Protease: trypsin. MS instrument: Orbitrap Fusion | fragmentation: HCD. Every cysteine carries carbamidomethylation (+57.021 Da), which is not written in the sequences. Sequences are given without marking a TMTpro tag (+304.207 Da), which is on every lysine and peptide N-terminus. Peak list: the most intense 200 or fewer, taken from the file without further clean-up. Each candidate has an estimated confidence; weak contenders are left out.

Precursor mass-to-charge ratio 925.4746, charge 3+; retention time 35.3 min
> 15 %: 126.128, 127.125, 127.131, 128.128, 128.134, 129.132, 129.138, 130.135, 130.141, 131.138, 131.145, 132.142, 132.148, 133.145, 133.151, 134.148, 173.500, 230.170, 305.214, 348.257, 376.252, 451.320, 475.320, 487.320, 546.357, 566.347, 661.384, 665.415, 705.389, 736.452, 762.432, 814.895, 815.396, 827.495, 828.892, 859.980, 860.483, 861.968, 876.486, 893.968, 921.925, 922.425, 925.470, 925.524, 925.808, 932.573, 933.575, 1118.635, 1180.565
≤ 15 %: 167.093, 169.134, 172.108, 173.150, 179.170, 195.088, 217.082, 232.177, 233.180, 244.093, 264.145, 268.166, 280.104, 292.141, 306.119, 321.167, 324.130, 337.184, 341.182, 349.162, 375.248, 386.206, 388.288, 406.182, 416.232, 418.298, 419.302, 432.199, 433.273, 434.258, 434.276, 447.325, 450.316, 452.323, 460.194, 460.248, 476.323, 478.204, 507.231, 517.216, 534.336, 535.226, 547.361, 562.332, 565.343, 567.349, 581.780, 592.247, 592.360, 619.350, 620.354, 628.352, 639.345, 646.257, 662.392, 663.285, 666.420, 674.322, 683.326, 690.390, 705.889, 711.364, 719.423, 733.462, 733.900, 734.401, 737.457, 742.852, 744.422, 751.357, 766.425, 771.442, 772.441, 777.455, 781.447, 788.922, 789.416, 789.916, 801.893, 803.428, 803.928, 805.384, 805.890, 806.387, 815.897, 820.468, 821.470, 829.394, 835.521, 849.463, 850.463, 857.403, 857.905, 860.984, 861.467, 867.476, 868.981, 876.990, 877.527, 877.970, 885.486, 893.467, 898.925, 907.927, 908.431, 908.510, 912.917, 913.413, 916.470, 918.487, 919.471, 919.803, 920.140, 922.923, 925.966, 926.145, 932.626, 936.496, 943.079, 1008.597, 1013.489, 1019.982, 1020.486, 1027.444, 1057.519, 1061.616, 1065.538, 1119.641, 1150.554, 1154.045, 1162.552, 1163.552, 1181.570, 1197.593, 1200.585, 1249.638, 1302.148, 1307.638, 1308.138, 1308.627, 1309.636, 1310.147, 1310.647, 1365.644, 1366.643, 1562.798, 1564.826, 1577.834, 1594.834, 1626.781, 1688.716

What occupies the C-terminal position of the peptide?
Lysine, K.

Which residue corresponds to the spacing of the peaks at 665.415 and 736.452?
The gap is 71.037, which matches alanine (A), residue mass 71.037.

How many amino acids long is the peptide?
A total of 22 residues.

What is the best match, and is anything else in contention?
AVADTSSEDQGPGHGEPVAVDK
ID confidence: 99%

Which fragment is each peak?
reporter 126.13, reporter 127.13, reporter 127.13, reporter 128.13, reporter 128.13, reporter 129.13, reporter 129.14, reporter 130.14, reporter 130.14, reporter 131.14, reporter 131.15, reporter 132.14, reporter 132.15, reporter 133.15, reporter 133.15, reporter 134.15, internal GH-CO 167.09, internal GH 195.09, internal DT 217.08, internal DQ 244.09, internal PVA 268.17, internal PGH 292.14, tag ion 305.21, internal HGE-H2O 306.12, internal HGE 324.13, a1 348.26, internal GPGH 349.16, b1 376.25, a2 447.33, y1 451.32, y1 13C 452.32, b2 475.32, b2 13C 476.32, internal PGHGE 478.20, b3 546.36, b3 13C 547.36, y2 566.35, y2 13C 567.35, y9-H2O^2+ 619.35, y9^2+ 628.35, b4 661.38, b4 13C 662.39, y3 665.42, y3 13C 666.42, y11^2+ 705.39, y11^2+ 13C 705.89, y4-NH3 719.42, y12^2+ 733.90, y12^2+ 13C 734.40, y4 736.45, y4 13C 737.46, b5-H2O 744.42, b5 762.43, y13-H2O^2+ 788.92, y13-NH3^2+ 789.42, y13-NH3^2+ 13C 789.92, a6 821.47, b14^2+ 828.89, b14^2+ 13C 829.39, y5 835.52, b6 849.46, b6 13C 850.46, b15^2+ 857.40, b15^2+ 13C 857.91, b16-H2O^2+ 912.92, b16-H2O^2+ 13C 913.41, b7-H2O 918.49, p-H2O^3+ 919.47, p-H2O^3+ 13C 919.80, p-H2O^3+ 13C2 920.14, b16^2+ 921.93, b16^2+ 13C 922.43, b16^2+ 13C2 922.92, p^3+ 925.47, p^3+ 13C 925.81, p^3+ 13C2 926.15, y6 932.57, y6 13C 933.58, b7 936.50, b18^2+ 1019.98, b18^2+ 13C 1020.49, y18^2+ 1057.52, y7 1061.62, b8 1065.54, y8 1118.64, y8 13C 1119.64, y20^2+ 1150.55, b21-NH3^2+ 1154.05, b21^2+ 1162.55, b9 1180.57, b9 13C 1181.57, b10 1308.63, b10 13C 1309.64, b10 13C2 1310.65, b11 1365.64, b11 13C 1366.64, y13-NH3 1577.83

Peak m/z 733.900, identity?
Assignment for m/z 733.900: y12^2+, i.e. the last 12 residues (GPGHGEPVAVDK), charge 2+.